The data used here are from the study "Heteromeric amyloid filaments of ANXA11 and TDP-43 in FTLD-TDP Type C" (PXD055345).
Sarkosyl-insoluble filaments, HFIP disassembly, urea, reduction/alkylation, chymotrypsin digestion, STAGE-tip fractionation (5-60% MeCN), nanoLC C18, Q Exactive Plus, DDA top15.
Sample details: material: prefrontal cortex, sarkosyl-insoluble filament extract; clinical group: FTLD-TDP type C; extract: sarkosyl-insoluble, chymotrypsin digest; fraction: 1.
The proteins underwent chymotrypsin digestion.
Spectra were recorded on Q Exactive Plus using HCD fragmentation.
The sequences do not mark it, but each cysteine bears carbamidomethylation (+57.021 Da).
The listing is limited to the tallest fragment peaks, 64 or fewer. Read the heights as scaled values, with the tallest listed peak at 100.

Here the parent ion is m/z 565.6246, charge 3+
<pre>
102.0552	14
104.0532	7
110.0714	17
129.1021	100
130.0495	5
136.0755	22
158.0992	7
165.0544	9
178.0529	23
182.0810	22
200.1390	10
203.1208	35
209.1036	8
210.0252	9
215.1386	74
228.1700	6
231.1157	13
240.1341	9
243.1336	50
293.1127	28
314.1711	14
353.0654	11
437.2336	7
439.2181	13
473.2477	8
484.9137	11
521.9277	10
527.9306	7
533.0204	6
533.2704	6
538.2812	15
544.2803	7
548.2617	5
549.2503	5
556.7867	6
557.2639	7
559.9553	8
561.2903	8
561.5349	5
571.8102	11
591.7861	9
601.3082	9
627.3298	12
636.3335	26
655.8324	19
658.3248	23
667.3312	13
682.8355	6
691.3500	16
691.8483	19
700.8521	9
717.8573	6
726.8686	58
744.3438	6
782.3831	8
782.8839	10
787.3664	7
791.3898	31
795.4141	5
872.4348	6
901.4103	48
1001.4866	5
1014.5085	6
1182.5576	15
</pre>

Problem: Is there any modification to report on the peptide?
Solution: None.

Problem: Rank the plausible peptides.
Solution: IEAAKSGNEKEVKEY
Confidence: 99%
Competing matches: none

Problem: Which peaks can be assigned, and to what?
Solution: {"y1": 182.0810, "y3": 439.2181, "y4": 538.2812, "y5": 667.3312, "y10": 1182.5576, "y10^2+": 591.7861, "y11^2+": 655.8324, "y12^2+": 691.3500, "y13^2+": 726.8686, "y13^3+": 484.9137, "y14^2+": 791.3898, "y14^3+": 527.9306, "b2": 243.1336, "b3": 314.1711, "y2-18": 293.1127, "y12-17^2+": 682.8355, "y13-18^2+": 717.8573, "y14-18^2+": 782.3831, "y14-17^2+": 782.8839, "a2": 215.1386, "int AK": 200.1390, "int VK": 228.1700, "imm. E": 102.0552, "imm. Y": 136.0755, "y12^2+ isotope": 691.8483}